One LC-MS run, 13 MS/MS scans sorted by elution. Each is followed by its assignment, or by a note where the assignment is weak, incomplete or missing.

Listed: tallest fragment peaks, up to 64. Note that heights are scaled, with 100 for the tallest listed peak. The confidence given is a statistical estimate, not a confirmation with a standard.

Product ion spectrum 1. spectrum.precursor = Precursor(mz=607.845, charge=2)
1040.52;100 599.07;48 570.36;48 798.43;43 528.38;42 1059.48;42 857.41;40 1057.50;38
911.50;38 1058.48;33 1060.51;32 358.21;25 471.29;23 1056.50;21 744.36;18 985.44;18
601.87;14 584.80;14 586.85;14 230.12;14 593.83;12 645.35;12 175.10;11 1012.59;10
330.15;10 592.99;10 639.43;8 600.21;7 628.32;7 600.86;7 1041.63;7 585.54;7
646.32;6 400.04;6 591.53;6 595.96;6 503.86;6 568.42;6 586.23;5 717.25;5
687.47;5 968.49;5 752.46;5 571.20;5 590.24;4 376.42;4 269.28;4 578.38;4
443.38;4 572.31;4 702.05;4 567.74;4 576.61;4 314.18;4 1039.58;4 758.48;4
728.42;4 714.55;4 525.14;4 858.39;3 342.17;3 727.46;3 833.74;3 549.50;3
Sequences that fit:
1) [TMT6plex]-QLVC[Nethylmaleimide]LER - 50%
2) [TMT6plex]-QIVC[Nethylmaleimide]IER - 50%
Peak assignments (best match):
175.10 y1
330.15 a1
358.21 b1
443.38 a2
471.29 b2
570.36 b3
571.20 b3 M+1
599.07 precursor-H2O(2+)
628.32 y4-NH3
645.35 y4
646.32 y4 M+1
744.36 y5
798.43 b4
857.41 y6
858.39 y6 M+1
911.50 b5
1012.59 a6
1040.52 b6
1041.63 b6 M+1

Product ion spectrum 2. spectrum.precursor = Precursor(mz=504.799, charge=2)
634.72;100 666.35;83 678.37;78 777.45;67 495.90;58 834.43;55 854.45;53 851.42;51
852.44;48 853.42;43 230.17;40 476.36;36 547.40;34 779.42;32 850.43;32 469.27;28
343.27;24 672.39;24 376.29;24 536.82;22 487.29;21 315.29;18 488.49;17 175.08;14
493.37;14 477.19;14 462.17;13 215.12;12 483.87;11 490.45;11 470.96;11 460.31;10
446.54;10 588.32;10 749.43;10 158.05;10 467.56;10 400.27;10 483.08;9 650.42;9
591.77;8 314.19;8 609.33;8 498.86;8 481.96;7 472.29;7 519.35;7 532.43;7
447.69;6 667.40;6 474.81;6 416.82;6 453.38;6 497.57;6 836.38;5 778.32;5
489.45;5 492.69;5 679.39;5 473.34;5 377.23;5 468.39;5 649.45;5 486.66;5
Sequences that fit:
1) [TMT6plex]-LGFMVGR - 99%
Peak assignments:
158.05 y1-NH3
175.08 y1
215.12 y2-NH3
314.19 y3-NH3
315.29 a1
343.27 b1
400.27 b2
462.17 y4
495.90 precursor-H2O(2+)
519.35 a3
547.40 b3
609.33 y5
650.42 a4
666.35 y6
667.40 y6 M+1
678.37 b4
679.39 b4 M+1
749.43 a5
777.45 b5
778.32 b5 M+1
834.43 b6

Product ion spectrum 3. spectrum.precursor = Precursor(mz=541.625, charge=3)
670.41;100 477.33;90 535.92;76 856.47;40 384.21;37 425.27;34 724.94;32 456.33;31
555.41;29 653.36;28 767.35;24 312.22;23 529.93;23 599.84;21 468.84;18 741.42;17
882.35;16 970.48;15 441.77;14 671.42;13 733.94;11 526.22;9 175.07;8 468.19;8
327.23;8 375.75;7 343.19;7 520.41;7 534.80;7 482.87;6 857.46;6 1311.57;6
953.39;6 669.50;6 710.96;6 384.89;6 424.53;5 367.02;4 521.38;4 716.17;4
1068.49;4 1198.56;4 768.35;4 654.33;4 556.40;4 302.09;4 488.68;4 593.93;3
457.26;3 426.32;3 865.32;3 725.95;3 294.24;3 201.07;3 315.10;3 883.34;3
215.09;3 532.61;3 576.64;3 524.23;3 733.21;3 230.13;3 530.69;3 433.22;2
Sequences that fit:
1) [TMT6plex]-LLVDADNC[Nethylmaleimide]LHR - 99%
Peak assignments:
175.07 y1
294.24 y2-H2O
312.22 y2
327.23 y4(2+)
343.19 b1
384.21 y5(2+)
425.27 y3
426.32 y3 M+1
441.77 y6(2+)
456.33 b2
457.26 b2 M+1
468.19 y7-H2O(2+)
477.33 y7(2+)
526.22 y8-NH3(2+) or y8-H2O(2+)
534.80 y8(2+)
535.92 precursor-H2O(3+)
555.41 b3
556.40 b3 M+1
599.84 b8(2+)
653.36 y4
654.33 y4 M+1
670.41 b4
671.42 b4 M+1
724.94 b10(2+)
741.42 b5
767.35 y5
768.35 y5 M+1
856.47 b6
857.46 b6 M+1
865.32 y6-NH3
882.35 y6
883.34 y6 M+1
953.39 y7
970.48 b7
1068.49 y8
1198.56 b8
1311.57 b9

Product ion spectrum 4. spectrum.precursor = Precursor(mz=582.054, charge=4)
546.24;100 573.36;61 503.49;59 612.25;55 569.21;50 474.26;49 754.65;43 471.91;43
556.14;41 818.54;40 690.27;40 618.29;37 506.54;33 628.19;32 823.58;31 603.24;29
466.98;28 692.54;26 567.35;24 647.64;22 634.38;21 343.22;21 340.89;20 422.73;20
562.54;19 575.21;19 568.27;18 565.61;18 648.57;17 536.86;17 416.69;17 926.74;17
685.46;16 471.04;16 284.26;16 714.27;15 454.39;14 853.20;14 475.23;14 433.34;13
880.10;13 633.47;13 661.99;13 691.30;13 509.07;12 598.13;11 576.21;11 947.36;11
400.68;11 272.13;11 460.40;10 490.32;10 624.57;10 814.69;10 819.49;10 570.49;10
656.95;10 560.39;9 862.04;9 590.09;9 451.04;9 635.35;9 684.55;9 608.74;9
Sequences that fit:
1) [TMT6plex]-VTHLFDVHSLEQSEMAPR - 99%
Peak assignments:
272.13 y2
284.26 b3(2+)
340.89 b4(2+)
343.22 y3
471.91 b6(2+)
474.26 y4
475.23 y4 M+1
503.49 b11(3+)
546.24 b12(3+)
567.35 b3
603.24 y5
618.29 b14(3+)
633.47 b9(2+)
690.27 y6
691.30 y6 M+1
692.54 y12(2+)
754.65 b11(2+)
818.54 b12(2+)
823.58 y14(2+)
862.04 b13(2+)
880.10 y15(2+)
926.74 b14(2+)
947.36 y8

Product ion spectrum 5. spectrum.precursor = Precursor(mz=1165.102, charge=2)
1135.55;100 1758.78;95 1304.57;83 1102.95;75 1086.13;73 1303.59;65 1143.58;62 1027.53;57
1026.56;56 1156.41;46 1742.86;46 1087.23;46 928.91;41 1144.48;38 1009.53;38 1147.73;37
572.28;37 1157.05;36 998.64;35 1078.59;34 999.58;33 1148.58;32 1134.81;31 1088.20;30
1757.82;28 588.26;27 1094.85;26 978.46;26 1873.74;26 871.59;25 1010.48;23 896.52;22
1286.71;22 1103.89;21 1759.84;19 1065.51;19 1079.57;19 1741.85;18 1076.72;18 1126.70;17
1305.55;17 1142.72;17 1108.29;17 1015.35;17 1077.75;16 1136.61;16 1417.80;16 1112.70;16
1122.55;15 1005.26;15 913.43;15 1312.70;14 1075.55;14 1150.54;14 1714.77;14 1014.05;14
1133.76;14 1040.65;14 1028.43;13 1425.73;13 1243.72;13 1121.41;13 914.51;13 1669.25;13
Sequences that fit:
1) [TMT6plex]-ARDC[Nethylmaleimide]LIPMGITSENVAER - 99%
Peak assignments:
572.28 b3
588.26 y5
871.59 b13(2+)
896.52 b5-NH3
913.43 b5
1009.53 b6-NH3
1010.48 b6-NH3 M+1
1015.35 y17(2+)
1026.56 b6
1075.55 y10
1156.41 precursor-H2O(2+)
1157.05 precursor-NH3(2+)
1303.59 y12
1741.85 b13
1757.82 y15

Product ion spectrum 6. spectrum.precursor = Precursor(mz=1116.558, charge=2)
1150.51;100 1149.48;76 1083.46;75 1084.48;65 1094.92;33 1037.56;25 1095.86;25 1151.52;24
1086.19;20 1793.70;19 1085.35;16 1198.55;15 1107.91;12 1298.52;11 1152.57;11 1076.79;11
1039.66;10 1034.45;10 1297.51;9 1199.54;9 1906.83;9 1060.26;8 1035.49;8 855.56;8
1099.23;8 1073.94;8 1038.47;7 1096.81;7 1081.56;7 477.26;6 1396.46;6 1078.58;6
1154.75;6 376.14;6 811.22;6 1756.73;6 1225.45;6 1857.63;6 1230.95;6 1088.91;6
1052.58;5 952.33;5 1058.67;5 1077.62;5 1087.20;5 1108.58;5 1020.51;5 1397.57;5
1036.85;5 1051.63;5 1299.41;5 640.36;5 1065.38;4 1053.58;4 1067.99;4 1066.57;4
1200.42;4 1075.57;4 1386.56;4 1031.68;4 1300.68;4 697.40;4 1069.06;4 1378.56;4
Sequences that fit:
1) [Acetyl]-AGRLPAC[Nethylmaleimide]VVDC[Nethylmaleimide]GTGYTK[TMT6plex] - 99%
Peak assignments:
376.14 y1
477.26 y2
640.36 y3
697.40 y4
855.56 y6
1031.68 y15(2+)
1034.45 b9
1035.49 b9 M+1
1060.26 y16(2+)
1065.38 y7-H2O
1083.46 y7
1084.48 y7 M+1
1149.48 b10
1198.55 y8
1199.54 y8 M+1
1297.51 y9
1378.56 y10-H2O

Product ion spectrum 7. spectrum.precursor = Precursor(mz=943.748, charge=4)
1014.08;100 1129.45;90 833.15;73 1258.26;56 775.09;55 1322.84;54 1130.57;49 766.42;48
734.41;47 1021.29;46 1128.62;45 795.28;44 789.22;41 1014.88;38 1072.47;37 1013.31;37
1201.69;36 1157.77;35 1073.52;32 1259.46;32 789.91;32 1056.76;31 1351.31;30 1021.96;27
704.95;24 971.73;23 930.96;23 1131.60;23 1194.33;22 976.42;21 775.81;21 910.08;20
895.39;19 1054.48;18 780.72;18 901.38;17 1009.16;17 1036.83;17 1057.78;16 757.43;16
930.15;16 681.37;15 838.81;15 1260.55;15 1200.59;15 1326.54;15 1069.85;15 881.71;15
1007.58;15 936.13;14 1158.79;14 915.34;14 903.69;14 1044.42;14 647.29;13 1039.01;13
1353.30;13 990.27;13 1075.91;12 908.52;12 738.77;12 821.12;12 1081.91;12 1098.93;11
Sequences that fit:
1) [TMT6plex]-VLSPAEC[Nethylmaleimide]PQLRPPGAAVATTSLEGPQLSQESQR - 90%
Peak assignments:
647.29 y5
734.41 y6
775.09 b11(2+)
936.13 b15(2+)
971.73 b16(2+)
1021.29 b17(2+)
1054.48 b7
1056.76 b18(2+)
1072.47 y9
1073.52 y9 M+1
1129.45 y10
1130.57 y10 M+1
1157.77 b20(2+)

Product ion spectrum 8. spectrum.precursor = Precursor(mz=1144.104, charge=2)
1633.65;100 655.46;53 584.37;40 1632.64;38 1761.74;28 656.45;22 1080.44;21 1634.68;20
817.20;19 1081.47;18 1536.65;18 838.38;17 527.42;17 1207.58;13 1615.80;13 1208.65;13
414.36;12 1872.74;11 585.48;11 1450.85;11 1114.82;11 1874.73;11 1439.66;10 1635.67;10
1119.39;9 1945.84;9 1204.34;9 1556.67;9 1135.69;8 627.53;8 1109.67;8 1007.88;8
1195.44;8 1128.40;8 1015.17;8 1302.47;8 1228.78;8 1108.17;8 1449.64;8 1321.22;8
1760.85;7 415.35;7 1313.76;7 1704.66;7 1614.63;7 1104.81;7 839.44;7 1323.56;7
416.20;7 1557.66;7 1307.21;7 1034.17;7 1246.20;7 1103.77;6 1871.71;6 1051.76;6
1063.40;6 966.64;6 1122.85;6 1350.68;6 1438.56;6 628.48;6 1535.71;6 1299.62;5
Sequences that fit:
1) [TMT6plex]-LAIGAPPGWDLEGYSDIQR - 99%
Peak assignments:
414.36 b2
527.42 b3
584.37 b4
585.48 b4 M+1
627.53 a5
655.46 b5
656.45 b5 M+1
817.20 y14(2+)
838.38 y7
839.44 y7 M+1
1063.40 y9-NH3
1080.44 y9
1081.47 y9 M+1
1195.44 y10
1207.58 b10
1208.65 b10 M+1
1438.56 y12
1449.64 b12
1535.71 y13
1614.63 y14-H2O
1615.80 y14-NH3
1632.64 y14
1760.85 y16
1871.71 b16

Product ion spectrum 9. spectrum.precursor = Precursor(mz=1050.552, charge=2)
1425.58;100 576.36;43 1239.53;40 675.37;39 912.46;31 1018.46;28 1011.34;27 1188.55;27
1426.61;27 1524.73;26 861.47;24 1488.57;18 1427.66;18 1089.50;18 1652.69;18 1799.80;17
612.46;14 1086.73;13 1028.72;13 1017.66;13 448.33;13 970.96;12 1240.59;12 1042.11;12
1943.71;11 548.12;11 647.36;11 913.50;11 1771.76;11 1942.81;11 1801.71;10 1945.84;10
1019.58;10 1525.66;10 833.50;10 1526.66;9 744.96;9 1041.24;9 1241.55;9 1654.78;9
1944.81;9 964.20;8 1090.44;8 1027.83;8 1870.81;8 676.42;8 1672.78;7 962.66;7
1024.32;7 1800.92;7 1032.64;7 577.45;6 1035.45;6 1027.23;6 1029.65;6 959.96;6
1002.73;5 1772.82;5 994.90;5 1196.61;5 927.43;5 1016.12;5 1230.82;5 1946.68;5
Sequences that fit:
1) [TMT6plex]-AFQVWC[Nethylmaleimide]VGNEALVGPR - 99%
Peak assignments:
448.33 b2
576.36 b3
577.45 b3 M+1
612.46 y6
647.36 a4
675.37 b4
676.42 b4 M+1
833.50 a5
861.47 b5
912.46 y9
913.50 y9 M+1
1089.50 b6
1090.44 b6 M+1
1188.55 b7
1239.53 y11
1240.59 y11 M+1
1425.58 y12
1426.61 y12 M+1
1488.57 b10
1524.73 y13
1525.66 y13 M+1
1652.69 y14
1654.78 b12-H2O
1672.78 b12
1771.76 b13
1772.82 b13 M+1
1799.80 y15

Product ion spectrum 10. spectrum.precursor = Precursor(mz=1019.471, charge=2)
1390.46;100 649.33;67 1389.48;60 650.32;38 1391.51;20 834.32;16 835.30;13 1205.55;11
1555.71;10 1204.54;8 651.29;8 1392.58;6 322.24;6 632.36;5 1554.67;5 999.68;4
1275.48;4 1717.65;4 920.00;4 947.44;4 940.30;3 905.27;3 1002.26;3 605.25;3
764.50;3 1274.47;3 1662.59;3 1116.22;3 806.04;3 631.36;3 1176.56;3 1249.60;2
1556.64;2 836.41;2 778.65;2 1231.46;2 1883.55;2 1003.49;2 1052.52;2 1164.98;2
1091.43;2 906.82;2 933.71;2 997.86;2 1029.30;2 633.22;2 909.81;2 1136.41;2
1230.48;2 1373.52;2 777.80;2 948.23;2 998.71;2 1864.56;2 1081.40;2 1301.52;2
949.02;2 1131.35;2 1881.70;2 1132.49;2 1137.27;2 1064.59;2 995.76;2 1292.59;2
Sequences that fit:
1) [TMT6plex]-FC[Nethylmaleimide]NDLC[Nethylmaleimide]VDPTEFR - 99%
Peak assignments:
322.24 y2
605.25 b2
631.36 y5-H2O
632.36 y5-NH3
633.22 y5-NH3 M+1
649.33 y5
650.32 y5 M+1
834.32 b4
947.44 b5
1091.43 y8
1204.54 y9
1274.47 b7
1301.52 y10-H2O
1389.48 b8

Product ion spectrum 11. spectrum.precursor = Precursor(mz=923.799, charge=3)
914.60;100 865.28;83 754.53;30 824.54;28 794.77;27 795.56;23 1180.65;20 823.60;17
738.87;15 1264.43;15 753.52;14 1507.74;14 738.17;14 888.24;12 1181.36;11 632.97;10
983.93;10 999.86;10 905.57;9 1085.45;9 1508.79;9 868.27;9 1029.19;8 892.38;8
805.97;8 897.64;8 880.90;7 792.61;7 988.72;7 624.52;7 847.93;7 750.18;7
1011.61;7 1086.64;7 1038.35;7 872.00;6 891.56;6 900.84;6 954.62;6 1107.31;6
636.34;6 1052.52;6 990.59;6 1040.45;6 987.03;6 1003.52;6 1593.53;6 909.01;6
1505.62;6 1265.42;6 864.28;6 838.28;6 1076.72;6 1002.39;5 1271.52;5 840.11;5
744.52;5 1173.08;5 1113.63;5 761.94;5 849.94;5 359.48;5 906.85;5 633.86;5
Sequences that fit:
1) [TMT6plex]-EPGQSPIFWYAPESLSDNIFSR - 90%
Peak assignments:
632.97 y11(2+)
636.34 y5
744.52 b11-H2O(2+)
750.18 y13(2+)
753.52 b11(2+)
838.28 y7
1038.35 y9
1085.45 b8
1086.64 b8 M+1
1181.36 b19(2+)
1264.43 y11
1265.42 y11 M+1
1271.52 b9
1505.62 b11

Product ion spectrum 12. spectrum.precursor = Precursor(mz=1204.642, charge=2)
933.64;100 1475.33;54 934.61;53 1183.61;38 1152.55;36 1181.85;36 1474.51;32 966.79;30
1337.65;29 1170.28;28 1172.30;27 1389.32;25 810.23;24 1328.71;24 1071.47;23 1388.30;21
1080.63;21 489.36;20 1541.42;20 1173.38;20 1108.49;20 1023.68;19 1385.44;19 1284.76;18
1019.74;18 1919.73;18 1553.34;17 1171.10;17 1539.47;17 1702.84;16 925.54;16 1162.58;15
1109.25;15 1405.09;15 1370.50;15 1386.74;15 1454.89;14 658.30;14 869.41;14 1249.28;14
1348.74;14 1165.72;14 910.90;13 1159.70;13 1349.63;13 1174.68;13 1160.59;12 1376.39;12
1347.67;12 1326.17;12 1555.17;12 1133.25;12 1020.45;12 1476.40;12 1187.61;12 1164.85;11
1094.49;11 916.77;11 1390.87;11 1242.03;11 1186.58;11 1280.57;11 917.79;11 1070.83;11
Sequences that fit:
1) [TMT6plex]-FESIYSDYLQSIEDIK[TMT6plex] - 90%
Peak assignments:
489.36 y2
869.41 b5
933.64 y6
934.61 y6 M+1
1071.47 b7
1174.68 y8
1337.65 y9
1347.67 b9
1702.84 y12
1919.73 b14

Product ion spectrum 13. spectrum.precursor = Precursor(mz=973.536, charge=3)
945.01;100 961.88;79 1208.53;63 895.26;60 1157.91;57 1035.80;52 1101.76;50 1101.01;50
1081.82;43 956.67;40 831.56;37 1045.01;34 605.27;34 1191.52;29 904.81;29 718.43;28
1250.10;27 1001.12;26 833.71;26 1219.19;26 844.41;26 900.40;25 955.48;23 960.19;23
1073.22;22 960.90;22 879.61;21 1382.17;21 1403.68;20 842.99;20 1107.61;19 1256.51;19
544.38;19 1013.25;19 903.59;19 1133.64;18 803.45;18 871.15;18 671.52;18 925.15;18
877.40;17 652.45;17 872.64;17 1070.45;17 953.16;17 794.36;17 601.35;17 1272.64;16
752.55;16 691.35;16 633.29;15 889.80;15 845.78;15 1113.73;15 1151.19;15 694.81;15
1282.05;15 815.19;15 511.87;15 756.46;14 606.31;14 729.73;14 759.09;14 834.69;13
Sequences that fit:
1) [TMT6plex]-VGYTPGVLTDATAELAVSLLLTTC[Nethylmaleimide]R - 90%
Peak assignments:
605.27 y4
606.31 y4 M+1
718.43 y5
831.56 y6
844.41 y15(2+)
895.26 b16(2+)
903.59 b7
945.01 b17(2+)
1035.80 b19-H2O(2+)
1045.01 b19(2+)
1101.01 b20(2+)
1157.91 b21(2+)
1208.53 b22(2+)

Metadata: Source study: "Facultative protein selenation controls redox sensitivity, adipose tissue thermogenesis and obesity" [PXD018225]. Sample: Mus musculus. Proteins were digested with trypsin. Instrument: LTQ Orbitrap Velos; fragmentation: CID. Fragments were measured at unit resolution, so match them within 0.5 m/z.